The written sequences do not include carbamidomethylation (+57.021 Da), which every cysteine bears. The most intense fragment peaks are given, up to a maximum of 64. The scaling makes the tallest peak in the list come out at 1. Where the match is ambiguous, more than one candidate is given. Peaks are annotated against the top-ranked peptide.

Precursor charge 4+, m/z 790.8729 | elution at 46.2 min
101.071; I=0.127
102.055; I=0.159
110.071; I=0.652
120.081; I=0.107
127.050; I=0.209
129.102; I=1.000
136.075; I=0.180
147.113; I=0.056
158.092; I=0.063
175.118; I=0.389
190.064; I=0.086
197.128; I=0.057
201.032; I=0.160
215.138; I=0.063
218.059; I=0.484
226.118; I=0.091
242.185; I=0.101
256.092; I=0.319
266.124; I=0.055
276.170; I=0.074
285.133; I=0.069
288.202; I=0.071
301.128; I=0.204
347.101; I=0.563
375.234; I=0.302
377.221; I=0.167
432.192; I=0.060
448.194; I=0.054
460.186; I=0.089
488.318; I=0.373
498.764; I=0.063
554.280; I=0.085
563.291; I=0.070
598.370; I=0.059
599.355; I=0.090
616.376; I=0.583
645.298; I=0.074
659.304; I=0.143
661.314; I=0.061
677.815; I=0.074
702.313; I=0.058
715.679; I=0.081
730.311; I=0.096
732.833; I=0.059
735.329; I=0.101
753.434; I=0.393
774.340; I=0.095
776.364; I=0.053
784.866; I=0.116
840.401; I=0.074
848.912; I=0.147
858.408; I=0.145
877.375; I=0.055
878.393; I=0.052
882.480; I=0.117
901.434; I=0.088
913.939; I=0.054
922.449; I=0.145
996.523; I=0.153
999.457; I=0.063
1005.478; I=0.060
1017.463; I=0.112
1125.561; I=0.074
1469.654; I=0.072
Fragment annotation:
y1 +R: 175.118
y2 +L: 288.202
y3 +S: 375.234
y4 +L: 488.318
y5 +Q: 616.376
y6 +H: 753.434
y6^2+: 377.221
y7 +E: 882.480
y8 +N: 996.523
y8^2+: 498.764
y9 +E: 1125.561
y9^2+: 563.291
y11^2+ +ND: 677.815
y12 +D: 1469.654
y12^2+: 735.329
y13^2+ +V: 784.866
y14^2+ +K: 848.912
y15^2+ +F: 922.449
y21^3+: 858.408
b2 +GC: 218.059
b3 +E: 347.101
b4 +L: 460.186
b7 +KAD: 774.340
b9 +KD: 1017.463
b11^2+ +YH: 659.304
b12^2+ +F: 732.833
y1-17: 158.092
y5-18: 598.370
y5-17: 599.355
y9-18^2+: 554.280
y14-17^2+: 840.401
y15-17^2+: 913.939
b9-18: 999.457
a2: 190.064
a4: 432.192
int LK: 242.185
int HQ: 266.124
int FK: 276.170
int HF: 285.133
int YH: 301.128
int YHF: 448.194
imm(Q): 101.071
imm(E): 102.055
imm(H): 110.071
imm(F): 120.081
imm(Y): 136.075
Candidate: GCELKADKDYHFKVDNDENEHQLSLR
Probability correct: 99%
PTMs: only the fixed ones | Molecular formula: C134H206N40O47S | Calculated monoisotopic mass: 3159.4680 Da | Precursor mass error: -1.7 ppm | Explained intensity: 74% | Backbone bonds with an ion: 20 of 25

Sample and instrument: Sample from Homo sapiens. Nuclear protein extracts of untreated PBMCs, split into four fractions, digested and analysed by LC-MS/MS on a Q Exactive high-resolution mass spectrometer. Sample conditions: material: peripheral blood mononuclear cells; treatment: untreated control; extract: nuclear proteins; method: Q Exactive LC-MS/MS. Peptides were fragmented with HCD.